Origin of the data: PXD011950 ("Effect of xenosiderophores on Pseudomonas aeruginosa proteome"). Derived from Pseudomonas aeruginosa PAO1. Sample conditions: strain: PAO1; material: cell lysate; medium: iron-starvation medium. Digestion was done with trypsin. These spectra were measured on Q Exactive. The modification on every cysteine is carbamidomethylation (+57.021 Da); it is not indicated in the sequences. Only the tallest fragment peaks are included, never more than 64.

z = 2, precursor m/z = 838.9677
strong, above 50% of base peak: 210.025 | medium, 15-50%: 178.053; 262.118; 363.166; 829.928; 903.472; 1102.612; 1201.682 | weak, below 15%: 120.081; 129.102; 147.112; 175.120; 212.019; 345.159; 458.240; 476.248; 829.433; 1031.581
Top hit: FNTLVAKADEVQTLK - secure, 99%
Molecular formula: C75H125N19O24; Calculated mass: 1675.9145 Da; Matched intensity: 52%; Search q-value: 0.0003; Protein: Glutamine synthetase (glnA, Q9HU65); Location: 226-240; Order not fixed by the main ion series: F1-N2, A8-L14
Fragment annotation: [(1102.612, "y10"), (363.166, "b3"), (903.472, "y8"), (262.118, "b2"), (1201.682, "y11"), (1031.581, "y9"), (147.112, "y1"), (476.248, "b4"), (129.102, "y1-18"), (458.240, "b4-18"), (345.159, "b3-18"), (120.081, "imm(F)")]